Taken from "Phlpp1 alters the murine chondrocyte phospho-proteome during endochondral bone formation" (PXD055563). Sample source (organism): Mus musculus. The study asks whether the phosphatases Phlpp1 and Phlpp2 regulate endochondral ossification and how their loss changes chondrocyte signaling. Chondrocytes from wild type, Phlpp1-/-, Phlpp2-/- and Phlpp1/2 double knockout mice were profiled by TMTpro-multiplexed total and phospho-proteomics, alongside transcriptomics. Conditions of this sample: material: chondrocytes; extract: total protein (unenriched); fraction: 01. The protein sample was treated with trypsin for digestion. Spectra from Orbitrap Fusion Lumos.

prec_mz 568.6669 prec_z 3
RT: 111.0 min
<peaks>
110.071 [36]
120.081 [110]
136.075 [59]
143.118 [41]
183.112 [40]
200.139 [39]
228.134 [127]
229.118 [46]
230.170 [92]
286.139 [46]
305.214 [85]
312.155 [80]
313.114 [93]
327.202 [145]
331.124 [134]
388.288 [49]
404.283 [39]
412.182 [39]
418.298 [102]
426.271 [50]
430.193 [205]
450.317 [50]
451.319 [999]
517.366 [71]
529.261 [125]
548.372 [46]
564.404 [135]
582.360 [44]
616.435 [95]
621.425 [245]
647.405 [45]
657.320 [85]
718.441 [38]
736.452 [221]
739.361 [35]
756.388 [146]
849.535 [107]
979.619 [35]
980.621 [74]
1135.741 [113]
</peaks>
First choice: DSQVVQVVLDGLK(tmtpro) (0.99)
Mods: a TMTpro tag on K13; Elemental formula: C69[13C]7H131N17[15N]2O24; Calculated mass: 1702.9790 Da; From protein: Importin subunit alpha-4 (Kpna3, O35344); Neutral mass: 1702.979 Da; Order not shown by the fragments: D1-Q3
What each peak is: 451.319 = y1; 564.404 = y2; 621.425 = y3; 736.452 = y4; 849.535 = y5; 331.124 = b3; 430.193 = b4; 529.261 = b5; 657.320 = b6; 756.388 = b7; 718.441 = y4-H2O; 313.114 = b3-H2O; 412.182 = b4-H2O; 739.361 = b7-NH3; 200.139 = int(QV-CO); 228.134 = int(QV); 229.118 = int(LD); 286.139 = int(LDG); 327.202 = int(QVV); 426.271 = int(VVQV); 305.214 = cleaved tag